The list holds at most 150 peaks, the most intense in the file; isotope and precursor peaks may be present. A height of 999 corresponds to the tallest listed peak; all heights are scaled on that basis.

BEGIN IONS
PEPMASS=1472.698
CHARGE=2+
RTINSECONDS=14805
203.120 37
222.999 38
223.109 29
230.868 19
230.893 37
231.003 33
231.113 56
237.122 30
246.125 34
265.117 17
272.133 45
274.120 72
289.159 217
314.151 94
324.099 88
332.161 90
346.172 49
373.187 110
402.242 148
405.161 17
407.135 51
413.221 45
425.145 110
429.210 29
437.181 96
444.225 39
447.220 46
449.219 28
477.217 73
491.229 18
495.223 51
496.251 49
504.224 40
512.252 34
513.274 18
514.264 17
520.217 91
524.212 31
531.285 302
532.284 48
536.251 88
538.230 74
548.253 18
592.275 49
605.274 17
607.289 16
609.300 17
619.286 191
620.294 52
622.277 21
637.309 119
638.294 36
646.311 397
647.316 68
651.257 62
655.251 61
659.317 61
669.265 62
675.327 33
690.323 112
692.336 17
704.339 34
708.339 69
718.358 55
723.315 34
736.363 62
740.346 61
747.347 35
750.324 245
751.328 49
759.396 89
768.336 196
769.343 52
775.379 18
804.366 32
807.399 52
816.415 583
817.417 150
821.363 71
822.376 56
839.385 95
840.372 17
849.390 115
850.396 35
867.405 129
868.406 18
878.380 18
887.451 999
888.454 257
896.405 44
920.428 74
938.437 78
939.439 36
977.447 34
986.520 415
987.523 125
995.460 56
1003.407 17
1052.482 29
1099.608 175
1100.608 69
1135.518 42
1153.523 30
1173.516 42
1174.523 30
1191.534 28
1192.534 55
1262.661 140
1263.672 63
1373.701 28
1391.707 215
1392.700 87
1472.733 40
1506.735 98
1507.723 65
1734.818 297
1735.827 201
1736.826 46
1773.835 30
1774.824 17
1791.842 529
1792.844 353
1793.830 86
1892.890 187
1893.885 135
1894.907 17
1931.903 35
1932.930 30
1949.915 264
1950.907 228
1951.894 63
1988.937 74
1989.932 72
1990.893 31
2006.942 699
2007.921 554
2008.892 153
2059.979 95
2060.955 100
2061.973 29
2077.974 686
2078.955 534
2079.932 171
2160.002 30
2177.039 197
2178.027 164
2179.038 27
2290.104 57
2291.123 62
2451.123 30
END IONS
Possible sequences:
* MVTYC(+57.02)LVAGGTGPMDEYLVAGIDEINR (prob. 99%)
Molecular formula: C127H202N32O42S3 | Matched intensity: 75% | Observed mass: 2943.381 Da | Stretches of unproven order: M1-V2, P13-M14, N26-R27
Fragment annotation: y2 (289.159) | y3 (402.242) | y4 (531.285) | y5 (646.311) | y6 (759.396) | y7 (816.415) | y8 (887.451) | y9 (986.520) | y10 (1099.608) | y11 (1262.661) | y12 (1391.707) | y13 (1506.735) | y15 (1734.818) | y16 (1791.842) | y17 (1892.890) | y18 (1949.915) | y19 (2006.942) | y20 (2077.974) | y21 (2177.039) | y22 (2290.104) | b2 (231.113) | b3 (332.161) | b4 (495.223) | b5 (655.251) | b6 (768.336) | b7 (867.405) | b8 (938.437) | b9 (995.460) | b10 (1052.482) | b11 (1153.523) | y2-NH3 (272.133) | y4-H2O (513.274) | y4-NH3 (514.264) | y12-H2O (1373.701) | y16-H2O (1773.835) | y18-H2O (1931.903) | y19-H2O (1988.937) | y20-H2O (2059.979) | y20-NH3 (2060.955) | y21-NH3 (2160.002) | b3-H2O (314.151) | b4-H2O (477.217) | b6-H2O (750.324) | b7-H2O (849.390) | b8-H2O (920.428) | b9-H2O (977.447) | b11-H2O (1135.518) | b12-H2O (1192.534) | a2 (203.120) | a6 (740.346) | internal TY-CO (237.122) | internal C(+57.02)L-CO (246.125) | internal TY (265.117) | internal C(+57.02)L (274.120) | internal YC(+57.02) (324.099) | internal C(+57.02)LV (373.187) | internal TYC(+57.02)-H2O (407.135) | internal TYC(+57.02) (425.145) | internal YC(+57.02)L (437.181) | internal C(+57.02)LVA (444.225) | internal VTYC(+57.02) (524.212) | internal YC(+57.02)LV (536.251) | internal TYC(+57.02)L (538.230) | y4 iso1 (532.284) | y5 iso1 (647.316) | b6-H2O iso1 (751.328) | b6 iso1 (769.343) | y7 iso1 (817.417) | b7-H2O iso1 (850.396) | b7 iso1 (868.406) | y8 iso1 (888.454) | b8 iso1 (939.439) | y9 iso1 (987.523) | y10 iso1 (1100.608) | y11 iso1 (1263.672) | y12 iso1 (1392.700) | y15 iso1 (1735.827) | y15 iso2 (1736.826) | y16-H2O iso1 (1774.824) | y16 iso1 (1792.844) | y17 iso1 (1893.885) | y18 iso1 (1950.907) | y19-H2O iso1 (1989.932) | y20-NH3 iso1 (2061.973) | y21 iso1 (2178.027) | y21 iso2 (2179.038) | y22 iso1 (2291.123)

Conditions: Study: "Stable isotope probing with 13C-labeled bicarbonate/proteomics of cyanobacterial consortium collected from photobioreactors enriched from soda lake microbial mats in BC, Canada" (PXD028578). Origin (species): Phormidium sp. OSCR. Sample details: material: cell pellet; treatment: 13C-bicarbonate (2% 13C); setting: stirred photobioreactor, 16:8 h light:dark. The protease used was trypsin. MS instrument: Q Exactive | fragmentation: HCD.